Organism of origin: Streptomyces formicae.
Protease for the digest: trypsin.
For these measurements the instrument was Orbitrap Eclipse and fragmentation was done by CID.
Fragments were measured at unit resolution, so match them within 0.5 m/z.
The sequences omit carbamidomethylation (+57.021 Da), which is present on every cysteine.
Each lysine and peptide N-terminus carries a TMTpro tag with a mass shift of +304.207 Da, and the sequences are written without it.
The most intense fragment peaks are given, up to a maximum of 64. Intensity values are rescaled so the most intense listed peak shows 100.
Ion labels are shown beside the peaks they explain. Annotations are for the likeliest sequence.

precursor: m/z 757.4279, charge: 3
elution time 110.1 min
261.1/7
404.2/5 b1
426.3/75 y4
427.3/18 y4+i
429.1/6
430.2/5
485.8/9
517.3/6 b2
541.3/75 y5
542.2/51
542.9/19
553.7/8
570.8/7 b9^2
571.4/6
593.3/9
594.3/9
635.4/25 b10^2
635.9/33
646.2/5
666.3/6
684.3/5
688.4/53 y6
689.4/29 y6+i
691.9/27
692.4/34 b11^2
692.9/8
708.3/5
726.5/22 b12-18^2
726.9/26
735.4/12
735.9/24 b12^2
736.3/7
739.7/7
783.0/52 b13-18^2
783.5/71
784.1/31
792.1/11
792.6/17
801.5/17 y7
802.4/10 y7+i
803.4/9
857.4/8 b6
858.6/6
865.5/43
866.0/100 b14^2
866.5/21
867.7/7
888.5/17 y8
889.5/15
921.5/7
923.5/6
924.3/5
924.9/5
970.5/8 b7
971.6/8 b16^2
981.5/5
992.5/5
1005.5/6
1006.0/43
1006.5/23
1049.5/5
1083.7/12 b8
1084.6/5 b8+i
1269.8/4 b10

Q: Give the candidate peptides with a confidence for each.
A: VLGPGELIGELSLFDPGPR
Certainty: 99%
Lower-ranked matches: none

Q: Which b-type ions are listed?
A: b1, b2, b6, b7, b8, b9, b10, b11, b12, b14 and b16.

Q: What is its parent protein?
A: Crp/Fnr family transcriptional regulator (J4032_02180, A0ABY3WD41), residues 71 to 89; number of other genes with the same peptide: 1.

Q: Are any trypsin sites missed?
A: Count: 0.